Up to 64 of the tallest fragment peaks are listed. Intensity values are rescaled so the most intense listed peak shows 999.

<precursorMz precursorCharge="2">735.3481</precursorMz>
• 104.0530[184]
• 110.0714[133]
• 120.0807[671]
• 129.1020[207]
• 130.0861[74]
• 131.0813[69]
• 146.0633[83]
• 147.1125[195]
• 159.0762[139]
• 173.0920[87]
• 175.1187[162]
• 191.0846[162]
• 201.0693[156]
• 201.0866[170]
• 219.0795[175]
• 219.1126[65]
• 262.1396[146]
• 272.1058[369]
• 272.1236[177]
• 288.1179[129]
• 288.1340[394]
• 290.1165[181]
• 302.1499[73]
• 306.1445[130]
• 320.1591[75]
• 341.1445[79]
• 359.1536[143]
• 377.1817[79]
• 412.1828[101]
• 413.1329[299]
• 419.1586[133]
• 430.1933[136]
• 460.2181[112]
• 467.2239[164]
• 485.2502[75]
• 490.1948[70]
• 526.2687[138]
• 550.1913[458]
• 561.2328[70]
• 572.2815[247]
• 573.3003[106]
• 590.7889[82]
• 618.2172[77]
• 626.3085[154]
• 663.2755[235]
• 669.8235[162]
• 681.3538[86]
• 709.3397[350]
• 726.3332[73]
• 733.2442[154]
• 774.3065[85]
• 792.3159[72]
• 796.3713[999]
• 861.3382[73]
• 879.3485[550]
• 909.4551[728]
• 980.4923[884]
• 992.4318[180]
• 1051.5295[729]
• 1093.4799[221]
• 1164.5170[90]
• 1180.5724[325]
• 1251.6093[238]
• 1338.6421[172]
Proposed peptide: MSAEAALSHSYFR [secure]
Theoretical neutral mass: 1468.6769 Da | Precursor error: +3.2 ppm | Share of listed intensity explained: 65% | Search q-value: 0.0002 | Source protein: Cyclin-dependent kinase 18 (CDK18, Q07002) | Residues: 414-426 | Precursor neutral mass: 1468.682 Da | Residues whose order the peaks leave open: Y11-F12
Peak labels: y6 796.3713; y8 980.4923; y9 1051.5295; y7 909.4551; imm. F 120.0807; b3-H2O 272.1058; y5 709.3397; y10 1180.5724; y4 572.2815; y11 1251.6093; imm. M 104.0530; b3 290.1165; int AEA 272.1236; b2 219.0795; y12 1338.6421; int AE 201.0866; y1 175.1187; a2 191.0846; y12(2+) 669.8235; b2-H2O 201.0693; y11(2+) 626.3085; int SAEA 359.1536; int SA 159.0762; y9(2+) 526.2687; b4 419.1586; imm. H 110.0714; int SAE 288.1179; int AE-CO 173.0920; y10(2+) 590.7889; y3 485.2502; prec-H2O(2+) 726.3332; b6 561.2328; b5 490.1948; int SA-CO 131.0813

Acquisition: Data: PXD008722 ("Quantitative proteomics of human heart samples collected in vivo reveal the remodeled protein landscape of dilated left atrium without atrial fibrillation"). Taxon: Homo sapiens. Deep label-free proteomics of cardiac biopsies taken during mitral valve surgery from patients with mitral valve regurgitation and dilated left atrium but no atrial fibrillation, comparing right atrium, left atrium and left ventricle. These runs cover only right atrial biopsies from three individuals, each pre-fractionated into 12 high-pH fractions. Protein digestion was performed with trypsin. Fragmentation by HCD; spectra measured on Q Exactive.